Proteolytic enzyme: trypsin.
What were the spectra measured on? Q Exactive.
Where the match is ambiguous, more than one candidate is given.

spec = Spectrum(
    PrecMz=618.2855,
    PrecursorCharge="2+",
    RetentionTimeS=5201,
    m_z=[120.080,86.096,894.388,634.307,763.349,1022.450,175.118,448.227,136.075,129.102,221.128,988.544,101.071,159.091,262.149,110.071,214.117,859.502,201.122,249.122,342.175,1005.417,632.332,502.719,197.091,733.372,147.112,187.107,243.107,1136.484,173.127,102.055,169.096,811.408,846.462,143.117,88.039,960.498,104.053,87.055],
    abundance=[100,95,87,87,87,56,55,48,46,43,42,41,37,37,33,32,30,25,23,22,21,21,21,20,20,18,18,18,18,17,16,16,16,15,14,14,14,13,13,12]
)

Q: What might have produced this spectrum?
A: VNQMEWWSR
Est. probability: 0.99

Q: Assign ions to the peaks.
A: imm N at 87.06 | imm Q at 101.07 | imm E at 102.06 | imm M at 104.05 | imm W at 159.09 | y1 at 175.12 | b2-NH3 at 197.09 | b2 at 214.12 | internal-NQ at 243.11 | y2 at 262.15 | b3 at 342.18 | y3 at 448.23 | y7-H2O^2 at 502.72 | y4 at 634.31 | y5 at 763.35 | y6 at 894.39 | y7-NH3 at 1005.42 | y7 at 1022.45 | y8 at 1136.48

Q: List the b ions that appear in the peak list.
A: b2 and b3.